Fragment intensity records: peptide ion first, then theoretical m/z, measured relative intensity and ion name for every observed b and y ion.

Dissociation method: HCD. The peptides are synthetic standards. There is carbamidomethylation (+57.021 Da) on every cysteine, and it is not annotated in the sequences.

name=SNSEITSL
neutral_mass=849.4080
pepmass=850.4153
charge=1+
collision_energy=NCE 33
202.082: 75% b2, 219.134: 18% y2,
289.114: 42% b3, 320.182: 10% y3,
418.157: 100% b4, 531.241: 17% b5,
632.289: 12% b6

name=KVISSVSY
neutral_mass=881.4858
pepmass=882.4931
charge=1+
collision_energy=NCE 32
182.081: 5% y1, 228.171: 15% b2,
269.113: 31% y2, 341.255: 59% b3,
368.182: 4% y3, 428.287: 34% b4,
515.319: 44% b5, 542.246: 5% y5,
614.387: 100% b6, 655.330: 11% y6,
701.419: 33% b7

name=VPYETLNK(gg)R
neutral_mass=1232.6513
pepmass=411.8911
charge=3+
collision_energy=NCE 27
175.119: 23% y1, 197.128: 24% b2,
266.154: 10% y3^2+, 360.192: 51% b3,
417.257: 31% y2, 489.234: 11% b4,
519.272: 16% y7^2+, 530.277: 12% b8^2+,
531.300: 100% y3, 567.799: 83% y8^2+,
590.282: 33% b5, 644.384: 21% y4,
745.432: 57% y5, 874.474: 49% y6,
1037.537: 21% y7

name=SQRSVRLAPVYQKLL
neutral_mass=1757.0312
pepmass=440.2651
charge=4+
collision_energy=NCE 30
132.102: 7% y1, 245.186: 1% y2,
300.179: 6% b8^3+, 332.530: 2% b9^3+,
332.705: 3% y5^2+, 357.704: 2% b6^2+,
373.281: 7% y3, 414.246: 4% b7^2+,
433.943: 8% y11^3+, 449.764: 100% b8^2+,
498.291: 7% b9^2+, 501.340: 5% y4,
542.986: 2% b14^3+, 547.825: 41% b10^2+,
629.357: 6% b11^2+, 664.403: 6% y5,
693.386: 3% b12^2+

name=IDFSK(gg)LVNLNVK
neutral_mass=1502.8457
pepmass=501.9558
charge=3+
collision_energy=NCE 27
147.113: 19% y1, 229.118: 36% b2,
360.224: 15% y3, 376.187: 11% b3,
400.255: 10% y7^2+, 473.308: 16% y4,
521.324: 14% y8^2+, 564.840: 31% y9^2+,
587.351: 100% y5, 638.375: 41% y10^2+,
686.420: 63% y6, 695.888: 37% y11^2+,
705.357: 22% b5, 799.504: 32% y7,
818.441: 24% b6

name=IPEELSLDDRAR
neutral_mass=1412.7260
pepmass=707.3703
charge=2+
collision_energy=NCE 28
175.119: 13% y1, 211.144: 4% b2,
246.156: 5% y2, 340.187: 3% b3,
402.257: 38% y3, 469.229: 13% b4,
473.259: 13% y8^2+, 517.284: 27% y4,
537.781: 24% y9^2+, 582.313: 6% b5,
602.302: 16% y10^2+, 632.311: 5% y5,
650.828: 100% y11^2+, 669.345: 5% b6,
745.395: 4% y6, 832.427: 6% y7,
897.456: 24% b8, 945.511: 4% y8,
1012.483: 21% b9, 1074.554: 4% y9,
1203.596: 5% y10, 1239.622: 8% b11

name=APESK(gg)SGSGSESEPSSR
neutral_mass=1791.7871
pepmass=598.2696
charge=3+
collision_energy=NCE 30
169.097: 10% b2, 175.119: 2% y1,
223.622: 21% y4^2+, 262.151: 2% y2,
298.140: 5% b3, 349.183: 6% y3,
385.172: 4% b4, 429.701: 2% b8^2+,
439.696: 1% y8^2+, 446.236: 100% y4,
458.212: 1% b9^2+, 501.728: 3% b10^2+,
566.249: 5% b11^2+, 575.278: 19% y5,
583.750: 1% y12^2+, 609.765: 3% b12^2+,
627.310: 3% b5, 662.310: 55% y6,
674.287: 4% b13^2+, 704.819: 3% y13^2+,
714.342: 2% b6, 748.335: 5% y14^2+,
771.363: 3% b7, 791.353: 16% y7,
812.856: 5% y15^2+, 858.395: 5% b8,
861.382: 5% y16^2+, 878.385: 6% y8,
915.417: 4% b9, 935.406: 7% y9,
1002.449: 4% b10, 1022.439: 2% y10,
1079.460: 3% y11, 1131.491: 3% b11,
1166.492: 4% y12, 1347.566: 1% b13